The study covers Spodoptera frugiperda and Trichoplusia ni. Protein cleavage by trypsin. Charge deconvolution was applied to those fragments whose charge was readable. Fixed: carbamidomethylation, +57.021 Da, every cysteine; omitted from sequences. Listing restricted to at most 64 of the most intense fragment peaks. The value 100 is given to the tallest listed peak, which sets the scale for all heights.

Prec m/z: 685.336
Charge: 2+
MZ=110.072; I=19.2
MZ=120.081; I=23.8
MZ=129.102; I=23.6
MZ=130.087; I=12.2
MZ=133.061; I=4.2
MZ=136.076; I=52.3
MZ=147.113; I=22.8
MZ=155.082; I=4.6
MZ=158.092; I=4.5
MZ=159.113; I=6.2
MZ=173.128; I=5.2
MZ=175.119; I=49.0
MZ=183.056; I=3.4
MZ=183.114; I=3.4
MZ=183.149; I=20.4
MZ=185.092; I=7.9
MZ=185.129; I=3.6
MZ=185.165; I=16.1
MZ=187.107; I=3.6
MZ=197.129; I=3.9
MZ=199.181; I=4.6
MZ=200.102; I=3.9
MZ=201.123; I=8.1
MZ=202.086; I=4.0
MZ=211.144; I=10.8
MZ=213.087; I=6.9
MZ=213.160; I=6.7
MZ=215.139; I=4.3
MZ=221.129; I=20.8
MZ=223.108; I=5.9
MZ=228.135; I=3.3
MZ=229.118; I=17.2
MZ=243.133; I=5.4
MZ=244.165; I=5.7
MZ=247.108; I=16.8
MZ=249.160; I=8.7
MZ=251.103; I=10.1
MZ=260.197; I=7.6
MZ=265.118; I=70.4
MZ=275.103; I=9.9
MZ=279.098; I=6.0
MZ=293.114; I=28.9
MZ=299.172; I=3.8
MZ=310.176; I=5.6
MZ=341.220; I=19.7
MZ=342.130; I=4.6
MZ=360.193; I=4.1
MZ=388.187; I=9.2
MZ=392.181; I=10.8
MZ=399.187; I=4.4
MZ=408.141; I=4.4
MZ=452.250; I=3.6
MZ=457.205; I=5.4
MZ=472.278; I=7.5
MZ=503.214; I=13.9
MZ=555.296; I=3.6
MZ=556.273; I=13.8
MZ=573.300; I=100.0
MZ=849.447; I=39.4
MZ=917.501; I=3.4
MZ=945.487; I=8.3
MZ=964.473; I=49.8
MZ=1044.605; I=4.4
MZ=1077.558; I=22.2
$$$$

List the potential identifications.
EYIDYIPSVDR
Estimated confidence: 0.99
Lower-ranked matches: none in contention

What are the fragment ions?
136.076 is imm Y, 158.092 is y1-NH3+, 159.113 is internal SV-CO, 175.119 is y1+, 183.149 is internal IP-CO, 185.092 is internal PS, 187.107 is internal SV, 201.123 is internal ID-CO, 211.144 is internal IP, 229.118 is internal ID, 251.103 is internal DY-CO, 265.118 is a2+, 275.103 is b2-H2O+, 279.098 is internal DY, 293.114 is b2+, 388.187 is b3-H2O+, 392.181 is internal YID, 399.187 is internal PSVD, 503.214 is b4-H2O+, 556.273 is y5-NH3+, 573.300 is y5+, 849.447 is y7+, 964.473 is y8+, 1077.558 is y9+

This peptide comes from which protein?
Serine/threonine-protein kinase TOR (LOC118271657, A0A2H1WT43, Spodoptera frugiperda), residues 1135 to 1145; it is shared, with other genes numbering 1.

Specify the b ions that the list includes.
b2.